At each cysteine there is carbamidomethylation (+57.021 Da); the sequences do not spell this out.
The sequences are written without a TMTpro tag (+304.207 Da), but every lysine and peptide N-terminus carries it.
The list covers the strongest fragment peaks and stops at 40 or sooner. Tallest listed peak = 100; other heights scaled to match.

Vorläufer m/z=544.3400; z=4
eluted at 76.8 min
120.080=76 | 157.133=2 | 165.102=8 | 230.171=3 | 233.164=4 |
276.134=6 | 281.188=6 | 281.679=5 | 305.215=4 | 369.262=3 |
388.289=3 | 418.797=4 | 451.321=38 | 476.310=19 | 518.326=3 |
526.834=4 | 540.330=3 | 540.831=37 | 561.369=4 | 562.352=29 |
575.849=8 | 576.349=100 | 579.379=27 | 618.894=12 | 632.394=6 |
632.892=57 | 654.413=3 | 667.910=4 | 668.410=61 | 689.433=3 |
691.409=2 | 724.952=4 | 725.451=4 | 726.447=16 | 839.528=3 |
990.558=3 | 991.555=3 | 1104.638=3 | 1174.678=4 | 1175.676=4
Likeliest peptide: KVDEAIALFQK
Confidence in the match: confident, 99%
Runners-up: none
PTMs: only the fixed ones | Precursor mass error: +0.8 ppm | Explained intensity: 85% | Backbone bonds with an ion: 10 of 10 | Source protein: Valine--tRNA ligase (VARS1, P26640) | Taxon: Homo sapiens
Labelled peaks:
- 451.321: y1
- 579.379: y2
- 726.447: y3
- 839.528: y4
- 369.262: b1^2+
- 418.797: b2^2+
- 476.310: b3^2+
- 540.831: b4^2+
- 576.349: b5^2+
- 632.892: b6^2+
- 668.410: b7^2+
- 724.952: b8^2+
- 561.369: y2-H2O
- 562.352: y2-NH3
- 281.679: y2-NH3^2+
- 725.451: p^3+
- 276.134: internal FQ
- 120.080: immonium F
- 305.215: whole tag

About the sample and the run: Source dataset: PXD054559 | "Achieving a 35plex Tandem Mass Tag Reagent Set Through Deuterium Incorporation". The analysed material came from Homo sapiens. Recorded for this sample: material: cells. Proteolytic enzyme: trypsin. Tandem mass spectra were obtained by HCD.